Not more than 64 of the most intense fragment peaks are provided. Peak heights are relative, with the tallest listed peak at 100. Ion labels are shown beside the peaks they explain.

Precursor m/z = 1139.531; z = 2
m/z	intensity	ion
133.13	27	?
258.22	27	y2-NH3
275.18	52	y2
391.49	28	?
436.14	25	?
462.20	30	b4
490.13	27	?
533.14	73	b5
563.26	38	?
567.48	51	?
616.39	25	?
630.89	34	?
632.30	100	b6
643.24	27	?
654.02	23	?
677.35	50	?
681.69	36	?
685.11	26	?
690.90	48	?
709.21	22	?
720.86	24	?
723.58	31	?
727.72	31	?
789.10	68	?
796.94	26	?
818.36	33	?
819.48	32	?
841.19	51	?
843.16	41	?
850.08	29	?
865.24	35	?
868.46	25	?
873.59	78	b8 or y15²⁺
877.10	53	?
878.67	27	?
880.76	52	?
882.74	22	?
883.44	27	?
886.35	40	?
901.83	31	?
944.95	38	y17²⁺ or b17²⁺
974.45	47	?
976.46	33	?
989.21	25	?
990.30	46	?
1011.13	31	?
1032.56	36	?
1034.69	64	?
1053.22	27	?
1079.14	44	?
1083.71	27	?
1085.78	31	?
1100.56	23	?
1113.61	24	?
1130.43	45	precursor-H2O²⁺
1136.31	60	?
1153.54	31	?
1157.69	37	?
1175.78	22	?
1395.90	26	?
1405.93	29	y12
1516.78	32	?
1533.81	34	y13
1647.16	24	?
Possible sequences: {"DDC[Carbamidomethyl]AAVLQQTLDEEKATDQK": 0.90}
Modified residues: carbamidomethylation on C3
Calculated monoisotopic mass: 2277.0431 Da
Matched intensity: 21%
Bond coverage: 6 of 19
Order not shown by the fragments: D1-A4, Q9-D18, Q19-K20

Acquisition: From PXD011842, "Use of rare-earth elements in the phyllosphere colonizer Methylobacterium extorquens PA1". The origin of the sample is Methylorubrum extorquens PA1. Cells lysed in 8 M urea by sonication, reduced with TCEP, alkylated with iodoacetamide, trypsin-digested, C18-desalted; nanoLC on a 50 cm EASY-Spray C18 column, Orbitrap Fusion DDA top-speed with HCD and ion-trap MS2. Sample conditions: strain: PA1; material: bacterial cells; setting: in planta (Arabidopsis thaliana phyllosphere). The peptides come from proteins digested with trypsin. Instrument and fragmentation method: Orbitrap Fusion, HCD. MS2 resolution: low (0.5 m/z tolerance).